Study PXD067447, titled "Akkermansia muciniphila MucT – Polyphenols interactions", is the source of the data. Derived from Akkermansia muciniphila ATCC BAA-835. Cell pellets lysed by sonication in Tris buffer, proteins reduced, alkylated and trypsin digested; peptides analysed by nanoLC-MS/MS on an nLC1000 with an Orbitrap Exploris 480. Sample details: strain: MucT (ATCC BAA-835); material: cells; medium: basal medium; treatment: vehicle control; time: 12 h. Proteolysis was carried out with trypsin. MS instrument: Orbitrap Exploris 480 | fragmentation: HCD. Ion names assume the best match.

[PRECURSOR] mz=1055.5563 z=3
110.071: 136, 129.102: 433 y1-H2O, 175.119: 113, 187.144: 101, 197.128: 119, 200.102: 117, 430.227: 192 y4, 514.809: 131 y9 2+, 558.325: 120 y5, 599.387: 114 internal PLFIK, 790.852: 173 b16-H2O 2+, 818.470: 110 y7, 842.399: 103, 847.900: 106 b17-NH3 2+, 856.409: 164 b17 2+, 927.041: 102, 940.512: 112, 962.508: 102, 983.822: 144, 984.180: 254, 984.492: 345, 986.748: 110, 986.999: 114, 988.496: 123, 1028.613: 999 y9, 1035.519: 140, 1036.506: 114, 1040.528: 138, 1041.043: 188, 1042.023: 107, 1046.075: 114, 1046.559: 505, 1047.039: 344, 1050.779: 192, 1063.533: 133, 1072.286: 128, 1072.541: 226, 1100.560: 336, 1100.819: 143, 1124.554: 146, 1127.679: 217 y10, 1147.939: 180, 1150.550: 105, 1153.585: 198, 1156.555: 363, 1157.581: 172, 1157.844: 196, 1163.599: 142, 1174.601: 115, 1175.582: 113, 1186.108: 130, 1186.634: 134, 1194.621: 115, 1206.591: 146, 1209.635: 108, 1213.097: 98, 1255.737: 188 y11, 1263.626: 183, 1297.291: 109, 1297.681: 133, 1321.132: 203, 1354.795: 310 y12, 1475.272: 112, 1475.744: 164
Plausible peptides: {"GDSANNVYKSATMTTGLVVQVPLFIKPGEK": "90%"}
Modified residues: none
Formula: C141H230N36O44S
Monoisotopic mass: 3163.6587 Da
Error: -3.7 ppm
Bond coverage: 8 of 29
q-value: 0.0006
Protein: Elongation factor P (efp, B2UQH2)
Position in protein: 144-173
Taxon: Akkermansia muciniphila
Observed mass: 3163.647 Da
Stretches of unproven order: G1-L17, P22-L23, F24-I25, P27-K30